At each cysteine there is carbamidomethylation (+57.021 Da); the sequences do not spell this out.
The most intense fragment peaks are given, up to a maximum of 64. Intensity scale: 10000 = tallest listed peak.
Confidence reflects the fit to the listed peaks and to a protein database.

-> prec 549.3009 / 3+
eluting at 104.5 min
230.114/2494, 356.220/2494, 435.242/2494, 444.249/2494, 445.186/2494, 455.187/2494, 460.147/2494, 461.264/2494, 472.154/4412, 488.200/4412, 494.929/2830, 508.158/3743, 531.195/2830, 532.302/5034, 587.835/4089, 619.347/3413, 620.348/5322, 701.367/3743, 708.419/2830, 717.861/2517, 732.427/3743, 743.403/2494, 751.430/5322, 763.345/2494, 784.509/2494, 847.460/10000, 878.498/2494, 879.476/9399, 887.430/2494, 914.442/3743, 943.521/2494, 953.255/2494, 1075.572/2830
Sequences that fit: {"LVVMQEVDLSANSLK": "90%"}
Chemical formula: C71H124N18O24S
Calculated monoisotopic mass: 1644.8757 Da
Error: +3.2 ppm
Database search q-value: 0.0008
Source protein: Severin (D915_008120, A0A2H1C006)
Protein's organism: Fasciola hepatica
Order taken from the database: L1-Q5, E6-V7, N12-K15
Fragment matches:
230.114/2494 (none), 356.220/2494 (none), 435.242/2494 (none), 444.249/2494 (y4-NH3), 445.186/2494 (none), 455.187/2494 (none), 460.147/2494 (none), 461.264/2494 (y4), 472.154/4412 (none), 488.200/4412 (none), 494.929/2830 (none), 508.158/3743 (none), 531.195/2830 (none), 532.302/5034 (y5), 587.835/4089 (none), 619.347/3413 (y6), 620.348/5322 (none), 701.367/3743 (none), 708.419/2830 (none), 717.861/2517 (none), 732.427/3743 (y7), 743.403/2494 (none), 751.430/5322 (none), 763.345/2494 (none), 784.509/2494 (none), 847.460/10000 (y8), 878.498/2494 (none), 879.476/9399 (none), 887.430/2494 (none), 914.442/3743 (none), 943.521/2494 (none), 953.255/2494 (none), 1075.572/2830 (y10)

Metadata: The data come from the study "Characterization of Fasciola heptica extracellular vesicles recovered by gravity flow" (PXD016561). organism=Fasciola hepatica. Recorded for this sample: material: extracellular vesicles from excretory-secretory products; time: adult stage, 5 h culture; extract: gravity flow dialysis isolation. Digest: trypsin.